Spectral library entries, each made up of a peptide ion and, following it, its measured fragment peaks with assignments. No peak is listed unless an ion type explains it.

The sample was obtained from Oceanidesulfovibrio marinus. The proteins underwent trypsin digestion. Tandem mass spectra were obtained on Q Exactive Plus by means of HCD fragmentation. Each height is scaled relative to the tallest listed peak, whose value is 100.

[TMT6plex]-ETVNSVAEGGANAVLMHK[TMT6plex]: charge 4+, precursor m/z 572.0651
102.055 13 imm. E
110.071 12 imm. H
171.113 7 int VA
173.092 23 int AE-CO
186.087 10 int AN
201.087 27 int AE
230.170 34 cleaved tag
257.171 12 y2++
322.691 7 y3++
359.212 12 b1
376.275 80 y1
379.232 12 y4++
428.767 14 y5++
460.260 27 b2
464.286 11 y6++
513.334 79 y2
521.308 16 y7++
556.824 7 y8++
559.328 51 b3
585.337 17 y9++
613.847 71 y10++
644.374 55 y3
669.363 10 y11-H2O++
673.371 51 b4
678.368 27 y11++
713.887 52 y12++
732.409 11 a5
742.393 70 b5-H2O
757.458 62 y4
760.403 100 b5
856.528 22 y5
859.470 20 b6
927.564 9 y6
930.510 8 b7
How sure: 0.99